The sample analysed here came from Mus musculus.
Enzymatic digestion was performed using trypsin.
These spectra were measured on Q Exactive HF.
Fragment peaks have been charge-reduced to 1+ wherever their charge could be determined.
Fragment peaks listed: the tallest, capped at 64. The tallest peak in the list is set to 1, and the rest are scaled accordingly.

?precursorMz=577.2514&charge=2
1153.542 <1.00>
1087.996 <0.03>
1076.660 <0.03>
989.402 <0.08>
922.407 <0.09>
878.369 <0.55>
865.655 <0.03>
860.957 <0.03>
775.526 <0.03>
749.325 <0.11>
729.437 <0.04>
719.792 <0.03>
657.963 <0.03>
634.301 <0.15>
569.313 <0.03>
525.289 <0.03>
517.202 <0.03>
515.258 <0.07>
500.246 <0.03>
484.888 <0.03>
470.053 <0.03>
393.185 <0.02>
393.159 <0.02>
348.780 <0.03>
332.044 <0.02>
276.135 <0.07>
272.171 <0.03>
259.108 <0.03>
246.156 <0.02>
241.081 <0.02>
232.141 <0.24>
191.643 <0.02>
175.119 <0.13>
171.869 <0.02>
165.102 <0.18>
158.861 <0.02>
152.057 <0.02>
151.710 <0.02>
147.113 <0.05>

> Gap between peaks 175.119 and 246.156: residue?
A difference of 71.037 is observed; it matches alanine (A), residue mass 71.037.

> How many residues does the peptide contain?
The peptide has 9 residues.

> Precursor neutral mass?
The m/z less the proton mass (1.00728), all multiplied by 2, is 1152.488 Da.

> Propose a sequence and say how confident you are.
FQEDQEMAR (0.99)

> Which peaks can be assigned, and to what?
ion	m/z
y1	175.119
y2	246.156
b2-NH3	259.108
b2	276.135
y5	634.301
y6	749.325
y7	878.369
y8-NH3	989.402

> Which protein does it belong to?
Ribosome quality control complex subunit TCF25 (Tcf25, Q8R3L2), residues 298 to 306.